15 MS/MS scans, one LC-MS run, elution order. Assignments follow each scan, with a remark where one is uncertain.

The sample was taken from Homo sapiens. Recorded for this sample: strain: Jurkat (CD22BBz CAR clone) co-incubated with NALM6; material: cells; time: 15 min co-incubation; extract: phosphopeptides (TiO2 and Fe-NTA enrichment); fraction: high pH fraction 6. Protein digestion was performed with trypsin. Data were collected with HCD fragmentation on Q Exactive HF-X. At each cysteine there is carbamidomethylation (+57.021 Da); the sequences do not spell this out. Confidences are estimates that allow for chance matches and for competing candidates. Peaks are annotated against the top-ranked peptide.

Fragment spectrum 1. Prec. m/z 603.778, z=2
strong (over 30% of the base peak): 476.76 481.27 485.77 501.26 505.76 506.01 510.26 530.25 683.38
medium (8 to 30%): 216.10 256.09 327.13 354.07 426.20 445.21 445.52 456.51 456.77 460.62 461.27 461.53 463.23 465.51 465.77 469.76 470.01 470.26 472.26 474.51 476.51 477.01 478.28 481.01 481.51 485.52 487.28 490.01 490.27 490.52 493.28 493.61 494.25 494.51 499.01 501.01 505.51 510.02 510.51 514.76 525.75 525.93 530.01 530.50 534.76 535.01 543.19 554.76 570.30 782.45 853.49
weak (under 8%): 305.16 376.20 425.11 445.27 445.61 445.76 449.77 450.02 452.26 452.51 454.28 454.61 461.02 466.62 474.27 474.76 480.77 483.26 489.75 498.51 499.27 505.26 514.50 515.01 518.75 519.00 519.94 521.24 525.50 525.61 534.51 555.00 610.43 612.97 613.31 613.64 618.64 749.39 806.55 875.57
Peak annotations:
b3-H3PO4	256.09
b4-H3PO4	327.13
b3	354.07
b4	425.11
b5-H3PO4	426.20
y4	483.26
y5	570.30
y6	683.38
y7	782.45
y8	853.49
Match: S[Phospho]GEAVISNTSR[Label:13C(6)] (confidence 80%)

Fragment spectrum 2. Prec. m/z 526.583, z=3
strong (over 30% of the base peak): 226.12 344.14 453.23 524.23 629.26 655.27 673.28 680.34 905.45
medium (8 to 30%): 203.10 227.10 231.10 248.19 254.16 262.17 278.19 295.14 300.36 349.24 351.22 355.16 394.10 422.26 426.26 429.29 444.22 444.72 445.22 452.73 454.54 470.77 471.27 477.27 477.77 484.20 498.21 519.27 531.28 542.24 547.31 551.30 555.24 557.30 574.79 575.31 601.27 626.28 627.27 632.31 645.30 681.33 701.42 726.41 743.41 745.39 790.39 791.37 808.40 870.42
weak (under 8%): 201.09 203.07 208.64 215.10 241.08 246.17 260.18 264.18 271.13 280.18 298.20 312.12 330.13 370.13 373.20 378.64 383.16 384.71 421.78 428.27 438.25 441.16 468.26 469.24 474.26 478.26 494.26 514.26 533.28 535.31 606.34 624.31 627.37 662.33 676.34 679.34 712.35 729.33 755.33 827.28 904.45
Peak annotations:
EA internal	201.09
PQ internal	226.12
b2-H3PO4	246.17
y2-H2O	262.17
y2	280.18
EEA-H2O internal	312.12
EEA internal	330.13
b2	344.14
y3	351.22
PQE internal	355.16
y4	422.26
y8-H2O++	444.22
y8-NH3++	444.72
y8++	453.23
PQEE internal	484.20
b4-H2O	524.23
y5-H2O	533.28
b4	542.24
y5	551.30
PQEEA internal	555.24
b5-H3PO4	575.31
PQEEAA internal	626.28
b5-H2O	655.27
y6-H2O	662.33
b5	673.28
y6	680.34
y7-H2O	790.39
y7-NH3	791.37
y7	808.40
y8	905.45
Match: R[Label:13C(6)]T[Phospho]PTMPQEEAAEK[Label:2H(4)] (confidence 98%)
Modifications: a heavy SILAC label on R1, phosphorylation on T2 and a SILAC label on K13
Intensity explained: 51%
Protein: Isoform 2 of Cyclin-dependent kinase 12 (CDK12, Q9NYV4-2)
Order not shown by the fragments: R1-T2, P3-T4, E12-K13

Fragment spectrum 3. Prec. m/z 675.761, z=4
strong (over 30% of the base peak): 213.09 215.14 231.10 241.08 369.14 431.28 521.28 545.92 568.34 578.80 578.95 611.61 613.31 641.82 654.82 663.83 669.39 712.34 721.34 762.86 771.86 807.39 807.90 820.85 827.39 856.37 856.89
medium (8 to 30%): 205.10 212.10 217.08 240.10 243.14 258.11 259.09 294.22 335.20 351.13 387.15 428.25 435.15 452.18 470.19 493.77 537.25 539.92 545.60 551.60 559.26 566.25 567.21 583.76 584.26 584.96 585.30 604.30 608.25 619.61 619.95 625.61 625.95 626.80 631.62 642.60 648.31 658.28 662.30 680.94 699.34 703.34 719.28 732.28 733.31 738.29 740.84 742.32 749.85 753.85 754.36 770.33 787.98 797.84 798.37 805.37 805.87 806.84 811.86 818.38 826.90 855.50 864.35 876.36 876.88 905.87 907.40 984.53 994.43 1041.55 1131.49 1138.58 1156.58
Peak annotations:
a2	215.14
b2	243.14
y10++	566.25
y5	648.31
y14-H2O++	733.31
y14++	742.32
y15-H2O++	797.84
y15++	806.84
y16++	864.35
y8	907.40
y9	994.43
y10	1131.49
Match: ELFGDDS[Phospho]EDEGASHHSGSDNHSER[Label:13C(6)] (confidence 90%)
Modifications: phosphorylation on S7 and a heavy SILAC label on R24
Intensity explained: 9%
Protein: RNA polymerase-associated protein LEO1 (LEO1, Q8WVC0)
Order not shown by the fragments: E1-L2, F3-E8, G11-H14, G17-D19, N20-R24

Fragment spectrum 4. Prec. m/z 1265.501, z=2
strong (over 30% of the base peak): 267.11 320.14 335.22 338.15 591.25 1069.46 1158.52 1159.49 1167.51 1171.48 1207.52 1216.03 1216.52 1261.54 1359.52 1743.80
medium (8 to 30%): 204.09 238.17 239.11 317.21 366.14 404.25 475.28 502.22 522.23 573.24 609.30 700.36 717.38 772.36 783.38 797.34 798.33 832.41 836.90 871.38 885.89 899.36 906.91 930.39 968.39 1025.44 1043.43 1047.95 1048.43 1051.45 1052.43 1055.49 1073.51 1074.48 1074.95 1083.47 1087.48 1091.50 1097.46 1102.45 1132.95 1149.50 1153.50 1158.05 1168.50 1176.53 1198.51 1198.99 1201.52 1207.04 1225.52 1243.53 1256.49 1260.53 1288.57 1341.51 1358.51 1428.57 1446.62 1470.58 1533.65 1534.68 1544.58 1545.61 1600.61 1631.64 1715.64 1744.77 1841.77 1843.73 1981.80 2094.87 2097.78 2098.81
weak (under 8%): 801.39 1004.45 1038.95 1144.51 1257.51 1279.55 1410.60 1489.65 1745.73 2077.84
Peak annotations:
y2	238.17
a2	239.11
b2	267.11
y3-H2O	317.21
b3-H2O	320.14
y3	335.22
b3	338.15
y4-H3PO4	404.25
y5-H3PO4	475.28
y4	502.22
b5	522.23
b6-H3PO4	591.25
y7-H3PO4	717.38
y7-H2O	797.34
y7-NH3	798.33
b8-H3PO4	801.39
y8-H3PO4	832.41
b8	899.36
y8	930.39
b9-H2O	968.39
y10-H3PO4	1004.45
b10	1043.43
y20-H3PO4++	1047.95
b11-H3PO4	1073.51
y21-H3PO4++	1083.47
y10	1102.45
b11	1171.48
parent-H3PO4++	1216.52
parent-H2O++	1256.49
y12-H3PO4	1261.54
y12-H2O	1341.51
y12	1359.52
b13	1428.57
y14-H3PO4	1446.62
y15-H3PO4	1533.65
b15	1600.61
y15	1631.64
b16	1715.64
y17-H3PO4	1743.80
b17-H3PO4	1745.73
y17	1841.77
y20-H3PO4	2094.87
b20-H3PO4	2097.78
Match: HEAPSS[Phospho]PISGQPCGDDQNAS[Phospho]PSK[Label:2H(4)] (confidence 95%)
Modifications: phosphorylation on S6, phosphorylation on S20 and a SILAC label on K23
Intensity explained: 52%
Protein: Nuclear receptor corepressor 1 (NCOR1, O75376)
Order not shown by the fragments: H1-E2, P4-S5, P7-I8, S9-G10, P12-C13, G14-D15, Q17-A19, S22-K23

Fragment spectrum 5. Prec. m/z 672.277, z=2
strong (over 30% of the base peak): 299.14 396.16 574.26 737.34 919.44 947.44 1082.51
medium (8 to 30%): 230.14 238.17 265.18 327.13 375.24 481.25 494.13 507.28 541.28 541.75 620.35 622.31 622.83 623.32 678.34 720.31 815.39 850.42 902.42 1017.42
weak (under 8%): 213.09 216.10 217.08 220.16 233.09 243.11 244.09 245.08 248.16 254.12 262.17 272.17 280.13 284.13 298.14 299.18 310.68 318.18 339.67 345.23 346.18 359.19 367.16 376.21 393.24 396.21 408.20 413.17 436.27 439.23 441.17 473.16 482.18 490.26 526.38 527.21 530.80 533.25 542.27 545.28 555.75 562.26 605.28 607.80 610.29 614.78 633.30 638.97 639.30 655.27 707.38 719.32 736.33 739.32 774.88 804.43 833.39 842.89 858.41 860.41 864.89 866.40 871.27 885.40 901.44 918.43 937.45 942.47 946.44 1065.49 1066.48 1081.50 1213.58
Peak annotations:
NQ internal	243.11
y2-NH3	248.16
y2	265.18
a2	299.14
b2	327.13
y3-NH3	376.21
y3	393.24
b3-H3PO4	396.16
DDNQ internal	473.16
y4-NH3	490.26
b3	494.13
y4	507.28
y9-H3PO4++	541.75
y5-NH3	605.28
y5	622.31
y6-NH3	720.31
y6	737.34
y7-NH3	833.39
y7	850.42
y8-H3PO4	919.44
y8	1017.42
y9-H3PO4	1082.51
Match: YYS[Phospho]IDDNQNK[Label:2H(4)] (confidence 99%)
Modifications: phosphorylation on S3 and a SILAC label on K10
Intensity explained: 51%
Protein: Nuclear receptor coactivator 7 (NCOA7, Q8NI08)
Order not shown by the fragments: N9-K10

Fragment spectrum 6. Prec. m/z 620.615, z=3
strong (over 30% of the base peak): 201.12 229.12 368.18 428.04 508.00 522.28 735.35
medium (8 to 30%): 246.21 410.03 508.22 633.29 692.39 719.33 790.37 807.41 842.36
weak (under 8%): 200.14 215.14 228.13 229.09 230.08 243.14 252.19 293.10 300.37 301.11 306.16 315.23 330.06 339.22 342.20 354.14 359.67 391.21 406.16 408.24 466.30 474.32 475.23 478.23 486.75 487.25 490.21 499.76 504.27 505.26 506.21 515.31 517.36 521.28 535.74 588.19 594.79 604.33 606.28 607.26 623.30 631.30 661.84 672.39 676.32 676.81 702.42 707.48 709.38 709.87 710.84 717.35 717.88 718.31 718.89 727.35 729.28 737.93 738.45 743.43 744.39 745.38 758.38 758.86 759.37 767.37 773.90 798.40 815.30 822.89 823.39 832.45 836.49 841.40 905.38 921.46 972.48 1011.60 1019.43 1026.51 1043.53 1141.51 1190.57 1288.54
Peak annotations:
a2	201.12
b2	229.12
y2	252.19
AND internal	301.11
y3	339.22
b3	342.20
y4-H3PO4	408.24
b4	474.32
b8++	478.23
b9-H3PO4++	486.75
b9-H3PO4++ 13C	487.25
y4	506.21
y5-H3PO4	522.28
b9++	535.74
b5-H2O	623.30
b6-H3PO4	672.39
y7-H3PO4	692.39
y13-H3PO4++	710.84
y6	719.33
b7-H3PO4	743.43
y14-H3PO4++	767.37
y7	790.37
y8-H3PO4	807.41
b7-H2O	823.39
b7	841.40
y8	905.38
y9-H3PO4	921.46
b9-H3PO4	972.48
y9	1019.43
b10-H3PO4	1043.53
b10	1141.51
y12-H3PO4	1288.54
Match: VELK[Label:2H(4)]S[Phospho]EANDAVNS[Phospho]STK[Label:2H(4)] (confidence 95%)
Modifications: a SILAC label on K4, phosphorylation on S5, phosphorylation on S13 and a SILAC label on K16
Intensity explained: 37%
Protein: Protein CASC3 (CASC3, O15234)
Order not shown by the fragments: V1-E2, S5-A7, V11-N12, T15-K16

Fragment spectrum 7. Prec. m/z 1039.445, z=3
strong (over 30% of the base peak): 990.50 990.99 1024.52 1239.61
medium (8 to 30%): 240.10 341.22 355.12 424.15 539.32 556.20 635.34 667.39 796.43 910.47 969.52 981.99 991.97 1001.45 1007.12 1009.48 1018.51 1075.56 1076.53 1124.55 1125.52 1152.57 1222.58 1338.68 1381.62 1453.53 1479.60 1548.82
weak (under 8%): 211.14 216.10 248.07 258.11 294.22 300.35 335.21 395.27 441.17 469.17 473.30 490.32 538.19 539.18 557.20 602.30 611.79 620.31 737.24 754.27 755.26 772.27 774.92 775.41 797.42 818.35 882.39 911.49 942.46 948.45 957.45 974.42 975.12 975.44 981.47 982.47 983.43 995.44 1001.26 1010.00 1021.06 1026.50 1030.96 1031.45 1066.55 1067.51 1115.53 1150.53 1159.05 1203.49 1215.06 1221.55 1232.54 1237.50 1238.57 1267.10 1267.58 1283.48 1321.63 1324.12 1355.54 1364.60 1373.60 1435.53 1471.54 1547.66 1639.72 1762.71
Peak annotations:
PL internal	211.14
SQ internal	216.10
b2-H2O	240.10
b2	258.11
y2	294.22
b3-H2O	355.12
y3	395.27
b4-H2O	469.17
y5	539.32
b5-H2O	556.20
y11-NH3++	611.79
y11++	620.31
y6	667.39
b7-H3PO4	772.27
y7	796.43
y8	910.47
y18-H3PO4++	969.52
y17-NH3++	981.47
y18-NH3++	1010.00
y18++	1018.51
y9	1024.52
y20-NH3++	1115.53
y10	1152.57
y11-NH3	1222.58
y11	1239.61
b11-NH3	1283.48
y12	1338.68
y14	1548.82
Match: EQDNSES[Phospho]PNGR[Label:13C(6)]TS[Phospho]PLVSQNNEQGSTLR[Label:13C(6)] (confidence 65%) / EQDNS[Phospho]ESPNGR[Label:13C(6)]TS[Phospho]PLVSQNNEQGSTLR[Label:13C(6)] (confidence 15%) / EQDNSES[Phospho]PNGR[Label:13C(6)]T[Phospho]SPLVSQNNEQGSTLR[Label:13C(6)] (confidence 5%)
Protein: Probable JmjC domain-containing histone demethylation protein 2C (JMJD1C, Q15652)

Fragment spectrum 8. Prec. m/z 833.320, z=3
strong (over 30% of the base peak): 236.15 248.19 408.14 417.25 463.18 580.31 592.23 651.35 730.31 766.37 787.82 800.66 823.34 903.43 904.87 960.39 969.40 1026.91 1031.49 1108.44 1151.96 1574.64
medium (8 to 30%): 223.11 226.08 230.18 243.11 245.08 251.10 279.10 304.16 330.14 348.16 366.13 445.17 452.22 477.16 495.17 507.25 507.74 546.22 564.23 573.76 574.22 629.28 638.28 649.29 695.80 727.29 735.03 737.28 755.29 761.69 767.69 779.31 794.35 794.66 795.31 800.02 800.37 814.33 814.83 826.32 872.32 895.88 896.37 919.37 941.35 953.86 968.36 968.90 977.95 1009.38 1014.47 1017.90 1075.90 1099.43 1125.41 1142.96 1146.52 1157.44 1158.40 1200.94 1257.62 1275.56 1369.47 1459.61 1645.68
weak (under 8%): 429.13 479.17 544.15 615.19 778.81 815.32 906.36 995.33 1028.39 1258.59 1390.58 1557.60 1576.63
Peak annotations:
SY-CO internal	223.11
DE internal	245.08
SY internal	251.10
YD internal	279.10
y2	304.16
b3-H2O	330.14
b3	348.16
SYD internal	366.13
YDE internal	408.14
y3	417.25
b4-H2O	445.17
y7++	452.22
b4	463.18
SYDE internal	495.17
y8-H2O++	507.25
y8-NH3++	507.74
a5	564.23
y9++	573.76
b5-H2O	574.22
y4	580.31
b5	592.23
y10-H2O++	629.28
y10++	638.28
y5	651.35
y11++	695.80
a6	727.29
y12-H3PO4++	730.31
b6-H2O	737.28
b6	755.29
y6	766.37
y13-H3PO4++	787.82
parent-H3PO4+++	800.66
y14-H3PO4++	823.34
b7	826.32
y14++	872.32
y7	903.43
y15-H3PO4++	904.87
b8	941.35
y15++	953.86
y16-H3PO4++	969.40
y16-H2O++	1009.38
y8-NH3	1014.47
y17-H3PO4++	1026.91
y8	1031.49
y17++	1075.90
y18-H3PO4++	1108.44
b10-H3PO4	1125.41
y9	1146.52
y19-H3PO4++	1151.96
y18++	1157.44
y19++	1200.94
y10	1275.56
b12-H3PO4	1369.47
y11	1390.58
y12-H3PO4	1459.61
y12	1557.60
y13-H3PO4	1574.64
y14-H3PO4	1645.68
Match: PSYDEYADS[Phospho]DEDQHDAYLER (confidence 99%)
Modifications: phosphorylation on S9
Intensity explained: 77%
Protein: FACT complex subunit SSRP1 (SSRP1, Q08945)
Order not shown by the fragments: E19-R20

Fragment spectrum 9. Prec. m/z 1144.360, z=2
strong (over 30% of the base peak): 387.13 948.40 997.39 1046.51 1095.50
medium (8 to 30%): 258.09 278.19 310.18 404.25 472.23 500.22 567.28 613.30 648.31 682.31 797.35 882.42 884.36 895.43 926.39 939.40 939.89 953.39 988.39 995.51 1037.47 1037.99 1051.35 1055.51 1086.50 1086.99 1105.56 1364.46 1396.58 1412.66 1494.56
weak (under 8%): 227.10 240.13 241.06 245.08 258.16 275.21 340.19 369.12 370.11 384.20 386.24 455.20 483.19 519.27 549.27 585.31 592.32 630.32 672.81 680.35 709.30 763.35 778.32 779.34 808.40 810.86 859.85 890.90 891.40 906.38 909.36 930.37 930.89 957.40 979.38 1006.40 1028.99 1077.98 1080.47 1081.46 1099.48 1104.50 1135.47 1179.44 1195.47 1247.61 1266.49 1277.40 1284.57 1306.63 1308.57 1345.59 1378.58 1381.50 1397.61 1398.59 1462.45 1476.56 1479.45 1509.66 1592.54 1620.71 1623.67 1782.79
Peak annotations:
b2	258.09
y2	275.21
b3-H2O	369.12
y3-H2O	386.24
b3	387.13
y3	404.25
a4	472.23
b4	500.22
y4	519.27
a5	585.31
b5	613.30
y5-H2O	630.32
y5	648.31
b6-H3PO4	682.31
y6	763.35
b7-H3PO4	797.35
b8-H3PO4	926.39
Match: CPEILS[Phospho]DES[Phospho]S[Phospho]S[Phospho]DEDEKK (confidence 95%)
Modifications: phosphorylation on S6, phosphorylation on S9, phosphorylation on S10 and phosphorylation on S11
Intensity explained: 19%
Protein: Protein DEK (DEK, P35659)
Order not shown by the fragments: C1-P2, S6-S11

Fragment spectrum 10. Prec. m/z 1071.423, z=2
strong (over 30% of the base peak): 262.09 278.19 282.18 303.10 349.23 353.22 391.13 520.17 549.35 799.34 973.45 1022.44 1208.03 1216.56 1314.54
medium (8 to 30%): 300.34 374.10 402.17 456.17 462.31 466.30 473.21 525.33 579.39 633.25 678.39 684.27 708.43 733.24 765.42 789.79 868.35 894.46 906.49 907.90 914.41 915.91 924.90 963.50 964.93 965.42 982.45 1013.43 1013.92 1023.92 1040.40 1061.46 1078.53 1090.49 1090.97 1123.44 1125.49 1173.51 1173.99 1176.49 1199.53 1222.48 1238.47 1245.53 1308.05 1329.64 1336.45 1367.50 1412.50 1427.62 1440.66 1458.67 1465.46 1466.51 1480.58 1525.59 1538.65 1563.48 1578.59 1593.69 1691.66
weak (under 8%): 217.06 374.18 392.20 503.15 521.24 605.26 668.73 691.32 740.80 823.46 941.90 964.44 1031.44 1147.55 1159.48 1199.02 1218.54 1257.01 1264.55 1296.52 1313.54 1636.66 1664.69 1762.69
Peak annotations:
y2	282.18
y3	353.22
b3	392.20
y4	466.30
b4	521.24
y5	579.39
b11-H3PO4++	668.73
y6	708.43
b12-H3PO4++	733.24
b13-H3PO4++	789.79
b6	799.34
y7	823.46
b7-H3PO4	868.35
y8-H3PO4	906.49
y15-H3PO4++	907.90
y16-H3PO4++	965.42
parent-H3PO4++	1022.44
b9-H3PO4	1040.40
b11-H3PO4	1336.45
b12	1563.48
b13-H3PO4	1578.59
b14-H3PO4	1691.66
b15-H3PO4	1762.69
Match: NDR[Label:13C(6)]EYDS[Phospho]GDT[Phospho]DEIIAMK[Label:2H(4)] (confidence 99%)
Modifications: a heavy SILAC label on R3, phosphorylation on S7, phosphorylation on T10 and a SILAC label on K17
Intensity explained: 24%
Protein: Nucleolar protein 8 (NOL8, Q76FK4)
Order not shown by the fragments: N1-R3, Y5-D6, S7-T10, M16-K17

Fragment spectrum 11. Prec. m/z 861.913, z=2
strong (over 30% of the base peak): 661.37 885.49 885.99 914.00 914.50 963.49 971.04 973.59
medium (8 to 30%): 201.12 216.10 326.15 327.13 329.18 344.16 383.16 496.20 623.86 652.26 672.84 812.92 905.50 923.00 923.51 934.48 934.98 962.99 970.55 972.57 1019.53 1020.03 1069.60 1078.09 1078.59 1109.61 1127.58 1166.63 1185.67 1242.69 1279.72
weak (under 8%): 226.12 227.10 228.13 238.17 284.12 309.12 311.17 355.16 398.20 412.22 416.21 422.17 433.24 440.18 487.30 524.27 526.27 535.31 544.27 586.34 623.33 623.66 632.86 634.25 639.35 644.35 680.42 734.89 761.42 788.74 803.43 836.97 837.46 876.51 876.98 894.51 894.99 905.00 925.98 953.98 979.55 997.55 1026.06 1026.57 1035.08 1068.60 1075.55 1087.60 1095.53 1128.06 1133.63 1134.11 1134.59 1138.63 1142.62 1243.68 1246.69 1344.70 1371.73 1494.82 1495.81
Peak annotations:
y2	238.17
b4-H3PO4	383.16
b5-H3PO4	440.18
y9++	487.30
b7-H3PO4	652.26
y6	680.42
y14++	734.89
parent-H3PO4++	812.92
y9	973.59
y11	1185.67
y12	1242.69
y13	1371.73
Match: S[Phospho]SPEGPDPPVLTEVSK[Label:2H(4)] (confidence 75%) / SS[Phospho]PEGPDPPVLTEVSK[Label:2H(4)] (confidence 10%)
Protein: Histone-lysine N-methyltransferase 2A (KMT2A, Q03164)

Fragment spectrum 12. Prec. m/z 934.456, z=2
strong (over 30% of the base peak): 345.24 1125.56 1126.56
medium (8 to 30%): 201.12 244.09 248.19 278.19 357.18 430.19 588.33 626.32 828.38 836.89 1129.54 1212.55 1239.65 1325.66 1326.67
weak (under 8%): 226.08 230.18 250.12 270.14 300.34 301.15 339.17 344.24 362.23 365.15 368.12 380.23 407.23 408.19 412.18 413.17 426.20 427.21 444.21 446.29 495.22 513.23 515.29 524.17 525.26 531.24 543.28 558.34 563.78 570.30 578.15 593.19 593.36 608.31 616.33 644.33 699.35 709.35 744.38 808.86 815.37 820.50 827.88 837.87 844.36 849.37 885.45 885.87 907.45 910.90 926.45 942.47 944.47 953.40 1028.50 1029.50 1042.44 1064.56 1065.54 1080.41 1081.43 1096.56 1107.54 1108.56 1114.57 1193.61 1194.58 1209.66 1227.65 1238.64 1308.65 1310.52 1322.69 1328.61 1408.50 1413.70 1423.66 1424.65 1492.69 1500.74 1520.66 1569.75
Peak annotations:
y2-H2O	230.18
y2	248.19
b3	301.15
b4-H2O	412.18
b4-NH3	413.17
b4	430.19
a5	515.29
b5-H2O	525.26
b5	543.28
y5	588.33
y7-H3PO4	744.38
y9-H3PO4	944.47
y9	1042.44
b11-NH3	1096.56
y11-H3PO4	1114.57
y11	1212.55
y12-H3PO4	1227.65
Match: SVNEILGLAESS[Phospho]PNEPK[Label:2H(4)] (confidence 65%) / SVNEILGLAES[Phospho]SPNEPK[Label:2H(4)] (confidence 25%)
Protein: Caspase activity and apoptosis inhibitor 1 (CAAP1, Q9H8G2)

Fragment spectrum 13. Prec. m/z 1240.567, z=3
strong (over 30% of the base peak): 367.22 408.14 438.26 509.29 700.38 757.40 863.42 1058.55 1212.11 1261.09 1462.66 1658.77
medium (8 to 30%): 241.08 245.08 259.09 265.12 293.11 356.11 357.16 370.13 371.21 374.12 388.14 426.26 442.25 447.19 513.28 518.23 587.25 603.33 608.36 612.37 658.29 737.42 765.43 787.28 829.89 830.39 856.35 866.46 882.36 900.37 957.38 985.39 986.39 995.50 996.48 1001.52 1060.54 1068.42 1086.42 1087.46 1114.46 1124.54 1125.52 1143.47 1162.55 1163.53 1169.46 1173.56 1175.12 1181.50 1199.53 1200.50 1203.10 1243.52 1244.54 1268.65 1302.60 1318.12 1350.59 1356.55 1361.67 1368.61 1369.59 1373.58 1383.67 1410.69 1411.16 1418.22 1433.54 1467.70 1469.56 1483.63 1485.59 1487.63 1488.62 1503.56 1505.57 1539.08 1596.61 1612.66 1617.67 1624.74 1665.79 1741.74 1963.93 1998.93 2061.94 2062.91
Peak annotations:
a2	265.12
b2	293.11
PVC internal	357.16
b3	408.14
y5	603.33
y6	700.38
y7	757.40
b6	787.28
y15++	829.89
y15++ 13C	830.39
b7-H2O	882.36
b7	900.37
b8	957.38
y9	1001.52
y10	1058.55
b9-H2O	1068.42
b9	1086.42
y11	1173.56
b10-H2O	1181.50
b10	1199.53
y22-H3PO4++	1212.11
y22++	1261.09
y23-H3PO4++	1268.65
y12	1302.60
y25-H3PO4++	1361.67
y25++	1410.69
y26-H3PO4++	1418.22
y13	1462.66
b14-H3PO4	1624.74
y15	1658.77
b17-H3PO4	1963.93
b17	2061.94
Match: YEDYSELGELPPR[Label:13C(6)]S[Phospho]PLEPVCEDGPFGPPPEEK[Label:2H(4)] (confidence 99%)
Modifications: a heavy SILAC label on R13, phosphorylation on S14 and a SILAC label on K32
Intensity explained: 42%
Protein: TBC1 domain family member 1 (TBC1D1, Q86TI0)
Order not shown by the fragments: Y1-E2, Y4-E6, P11-E17, P18-V19, P24-F25, P28-K32

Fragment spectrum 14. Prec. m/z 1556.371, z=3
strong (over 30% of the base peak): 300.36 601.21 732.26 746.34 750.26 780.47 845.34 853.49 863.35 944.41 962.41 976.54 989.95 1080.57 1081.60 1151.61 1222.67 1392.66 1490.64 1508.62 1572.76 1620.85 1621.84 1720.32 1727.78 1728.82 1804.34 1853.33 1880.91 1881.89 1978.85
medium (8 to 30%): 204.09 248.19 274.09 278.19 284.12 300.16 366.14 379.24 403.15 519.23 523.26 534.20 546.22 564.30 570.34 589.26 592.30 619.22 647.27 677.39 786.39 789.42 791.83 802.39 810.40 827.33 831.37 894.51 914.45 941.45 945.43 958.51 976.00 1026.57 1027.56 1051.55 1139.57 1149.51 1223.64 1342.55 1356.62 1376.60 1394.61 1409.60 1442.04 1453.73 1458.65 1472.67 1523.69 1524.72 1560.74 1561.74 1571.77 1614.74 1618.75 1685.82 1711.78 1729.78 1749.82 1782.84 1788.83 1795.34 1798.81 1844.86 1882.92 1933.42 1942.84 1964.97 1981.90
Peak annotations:
ESGE internal	403.15
y4	523.26
b6-H2O	601.21
b6	619.22
b7-H2O	732.26
b7	750.26
b8-H2O	845.34
y7	853.49
b8	863.35
b9-H2O	944.41
b9	962.41
y16++	989.95
y9-H3PO4	1051.55
y9	1149.51
y12-H3PO4	1392.66
y12	1490.64
parent-H3PO4+++	1523.69
y27-H3PO4++	1560.74
b16-NH3	1729.78
y31-H3PO4++	1804.34
y31-NH3++	1844.86
y31++	1853.33
y16-H3PO4	1880.91
y16	1978.85
Match: SESGEEMLVPFQDTPVEVEQNTELPDYLPEDES[Phospho]PTK[Label:2H(4)]EQDK[Label:2H(4)] (confidence 90%)
Modifications: phosphorylation on S33, a SILAC label on K36 and a SILAC label on K40
Intensity explained: 33%
Protein: Armadillo repeat-containing protein 1 (ARMC1, Q9NVT9)
Order not shown by the fragments: S1-E6, P10-L24, P25-L28, P29-D31, E32-S33, P34-K36, E37-K40

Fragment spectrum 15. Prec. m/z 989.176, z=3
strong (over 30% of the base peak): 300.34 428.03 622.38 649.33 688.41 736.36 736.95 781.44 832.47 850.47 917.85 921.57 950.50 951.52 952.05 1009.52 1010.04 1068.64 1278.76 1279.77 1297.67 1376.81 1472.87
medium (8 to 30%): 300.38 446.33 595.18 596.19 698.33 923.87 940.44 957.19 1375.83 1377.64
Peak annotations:
y6	622.38
b5	649.33
y13++	688.41
b12-H3PO4++	698.33
y14++	736.95
b6	781.44
b7-H3PO4	850.47
y9	921.57
b16-H2O++	940.44
y19++	1009.52
y10	1068.64
y12	1278.76
y12 13C	1279.77
y13	1375.83
y14	1472.87
Match: IR[Label:13C(6)]EEDK[Label:2H(4)]S[Phospho]PPPSS[Phospho]PPPLFSVIPGGFIK[Label:2H(4)] (confidence 80%) / IR[Label:13C(6)]EEDK[Label:2H(4)]S[Phospho]PPPS[Phospho]SPPPLFSVIPGGFIK[Label:2H(4)] (confidence 5%)
Protein: Unconventional myosin-XVIIIb (MYO18B, Q8IUG5)